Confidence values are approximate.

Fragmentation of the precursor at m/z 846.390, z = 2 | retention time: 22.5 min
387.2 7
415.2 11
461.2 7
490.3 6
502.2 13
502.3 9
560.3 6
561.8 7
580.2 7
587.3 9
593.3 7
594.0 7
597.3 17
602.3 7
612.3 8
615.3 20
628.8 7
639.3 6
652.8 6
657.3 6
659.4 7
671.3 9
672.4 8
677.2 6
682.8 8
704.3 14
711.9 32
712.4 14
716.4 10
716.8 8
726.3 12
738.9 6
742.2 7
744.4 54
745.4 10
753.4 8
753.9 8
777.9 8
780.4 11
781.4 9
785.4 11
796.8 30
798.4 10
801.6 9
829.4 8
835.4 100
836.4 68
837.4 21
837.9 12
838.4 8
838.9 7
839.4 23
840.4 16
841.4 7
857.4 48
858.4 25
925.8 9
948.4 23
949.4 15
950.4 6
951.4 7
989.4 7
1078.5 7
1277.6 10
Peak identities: y7 (835.4) | y8 +L (948.4) | y11 +SIE (1277.6) | y11^2 (639.3) | y13^2 +VE (753.4) | b4 (415.2) | b5 +S (502.2) | b6 +I (615.3) | b7 +E (744.4) | b8 +L (857.4) | b14^2 (780.4) | b6-H2O (597.3) | b7-H2O (726.3) | b8-H2O (839.4) | a4 (387.2) | a6 (587.3) | a7 (716.4) | a8 (829.4) | b7 iso1 (745.4) | y7 iso1 (836.4) | b8 iso1 (858.4) | y8 iso1 (949.4)
Candidate peptides:
- GEVESIELPM(ox)DNKTN [0.99]
Modifications: oxidation on M10
Molecular formula: C69H114N18O29S
Calculated mass: 1690.7720 Da
Intensity explained: 56%
Bonds covered: 7 of 14
Observed mass: 1690.765 Da
Specificity: one end was not made by the enzyme
Stretches of unproven order: G1-E2, V3-E4, P9-T14

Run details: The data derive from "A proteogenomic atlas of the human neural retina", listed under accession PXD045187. This one is from Homo sapiens. Proteogenomic atlas of the healthy human neural retina, combining long-read RNA sequencing, whole-genome sequencing and shotgun proteomics to find novel transcript and protein isoforms. Neural retina from three donors without visual impairment was digested with several proteases to maximise coverage and searched against a custom database of predicted novel open reading frames. Experimental condition: material: neural retina; clinical group: healthy (no visual impairment). The digestion used chymotrypsin. Analysis was carried out on timsTOF Pro 2. The fragment scans are low resolution (about ±0.5 m/z).